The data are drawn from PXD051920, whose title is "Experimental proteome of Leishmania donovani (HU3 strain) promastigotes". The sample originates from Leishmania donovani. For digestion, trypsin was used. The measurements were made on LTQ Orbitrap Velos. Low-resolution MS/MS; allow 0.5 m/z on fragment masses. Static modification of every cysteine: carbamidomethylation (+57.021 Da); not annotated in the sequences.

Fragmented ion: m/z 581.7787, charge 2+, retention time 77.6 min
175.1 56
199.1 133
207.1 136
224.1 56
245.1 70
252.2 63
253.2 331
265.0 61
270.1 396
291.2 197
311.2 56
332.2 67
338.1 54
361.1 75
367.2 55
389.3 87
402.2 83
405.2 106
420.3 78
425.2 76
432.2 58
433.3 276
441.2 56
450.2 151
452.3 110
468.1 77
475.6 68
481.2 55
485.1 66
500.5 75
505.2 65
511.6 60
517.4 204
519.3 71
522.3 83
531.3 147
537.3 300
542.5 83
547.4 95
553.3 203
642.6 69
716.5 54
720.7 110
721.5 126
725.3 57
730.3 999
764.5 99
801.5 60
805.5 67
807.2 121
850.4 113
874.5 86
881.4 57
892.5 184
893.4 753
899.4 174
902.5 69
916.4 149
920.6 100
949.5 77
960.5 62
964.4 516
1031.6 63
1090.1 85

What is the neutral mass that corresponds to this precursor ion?
From (m/z − 1.00728) × 2 we get 1161.543 Da.

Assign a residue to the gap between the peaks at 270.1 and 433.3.
The residue mass of tyrosine (Y) is 163.1, which matches the gap of 163.2.

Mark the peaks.
- b2, 199.1
- b3-H2O, 252.2
- b3, 270.1
- y3, 291.2
- y4-H2O, 402.2
- a4, 405.2
- y4, 420.3
- b4, 433.3
- y9-H2O²⁺, 522.3
- y9²⁺, 531.3
- b6-H2O, 725.3
- y6, 730.3
- y7, 893.4
- y8, 964.4

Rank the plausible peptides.
TPAYFYESGK
Conf.: confident, 99%

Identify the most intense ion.
The peak at m/z 730.3 is the ion y6, which here means the last 6 residues (FYESGK), charge 1+.

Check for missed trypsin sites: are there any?
None.

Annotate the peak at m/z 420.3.
The ion y4 gives the peak at m/z 420.3; it corresponds to the last 4 residues (ESGK), charge 1+.